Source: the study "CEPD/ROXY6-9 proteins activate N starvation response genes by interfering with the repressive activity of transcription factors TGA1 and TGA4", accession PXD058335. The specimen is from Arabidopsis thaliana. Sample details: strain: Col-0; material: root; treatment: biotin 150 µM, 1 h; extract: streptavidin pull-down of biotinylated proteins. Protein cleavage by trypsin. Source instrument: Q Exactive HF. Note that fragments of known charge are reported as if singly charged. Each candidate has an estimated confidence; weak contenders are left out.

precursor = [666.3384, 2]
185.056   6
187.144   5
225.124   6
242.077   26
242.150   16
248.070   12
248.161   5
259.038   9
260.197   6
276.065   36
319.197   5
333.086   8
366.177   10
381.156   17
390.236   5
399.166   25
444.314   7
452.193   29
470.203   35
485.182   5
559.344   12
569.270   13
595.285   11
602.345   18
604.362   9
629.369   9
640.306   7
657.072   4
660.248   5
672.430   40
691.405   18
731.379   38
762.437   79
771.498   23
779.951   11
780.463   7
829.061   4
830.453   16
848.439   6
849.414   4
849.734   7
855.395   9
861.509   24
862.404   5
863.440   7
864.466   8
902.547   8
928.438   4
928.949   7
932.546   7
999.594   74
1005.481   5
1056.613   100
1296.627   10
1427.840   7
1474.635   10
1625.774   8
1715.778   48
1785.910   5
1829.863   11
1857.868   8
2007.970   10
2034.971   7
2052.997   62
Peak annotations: 260.197 y2 +IK | 444.314 y4 +AL | 559.344 y5 +D | 672.430 y6 +L | 771.498 y7 +V | 902.547 y8 +M | 999.594 y9 +P | 1056.613 y10 +G | 276.065 b2 +DC(+57.02) | 333.086 b3 +G | 660.248 b6 +PMV | 248.070 a2
Peptide: DC(+57.02)GPMVLDALIK
Confidence: almost certain, 99%
Chemical formula: C57H98N14O18S2 | Calculated monoisotopic mass: 1330.6625 Da | Mass error: -0.2 ppm | Explained intensity: 31% | Order not fixed by the main ion series: D1-C2, A9-L10, I11-K12